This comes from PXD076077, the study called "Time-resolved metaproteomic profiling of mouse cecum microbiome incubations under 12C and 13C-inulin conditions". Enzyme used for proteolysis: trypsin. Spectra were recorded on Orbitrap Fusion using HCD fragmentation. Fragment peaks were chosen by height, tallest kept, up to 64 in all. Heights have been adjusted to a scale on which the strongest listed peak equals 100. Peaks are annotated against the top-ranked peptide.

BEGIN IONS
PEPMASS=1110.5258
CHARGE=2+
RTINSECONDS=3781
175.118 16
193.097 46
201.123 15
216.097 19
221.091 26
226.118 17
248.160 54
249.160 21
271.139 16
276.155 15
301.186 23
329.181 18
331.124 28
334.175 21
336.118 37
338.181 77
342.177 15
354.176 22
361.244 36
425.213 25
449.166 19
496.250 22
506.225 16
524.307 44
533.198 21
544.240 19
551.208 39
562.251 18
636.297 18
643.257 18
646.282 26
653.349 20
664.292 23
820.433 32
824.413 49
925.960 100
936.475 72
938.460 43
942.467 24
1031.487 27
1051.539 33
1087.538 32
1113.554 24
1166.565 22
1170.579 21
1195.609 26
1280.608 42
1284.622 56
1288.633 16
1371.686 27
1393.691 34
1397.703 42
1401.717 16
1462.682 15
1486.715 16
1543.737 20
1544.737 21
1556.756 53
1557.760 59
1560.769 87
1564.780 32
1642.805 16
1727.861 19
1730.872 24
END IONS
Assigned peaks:
a2 193.097
internal-SAG 216.097
b2 221.091
y2 248.160
internal-SAGI 329.181
internal-DSAG 331.124
internal-GIY 334.175
b3 336.118
y3 361.244
internal-YLND 506.225
y4 524.307
b6-H2O 533.198
b6 551.208
a7 636.297
b7-H2O 646.282
y5 653.349
b7 664.292
y7 824.413
y8 938.460
y9 1051.539
y10 1166.565
y11 1280.608
y12 1393.691
y13 1556.756
y13 iso1 1557.760
Likeliest peptide: GYDSAGIYLNDLNGNEYLTK (0.99)
Mods: none | Molecular formula: C98H146N24O35 | Intensity explained: 42% | Cleavages seen: 14 of 19 | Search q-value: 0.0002 | Measured neutral mass: 2219.037 Da | Residues whose order the peaks leave open: G1-Y2, S4-G6, G14-N15, T19-K20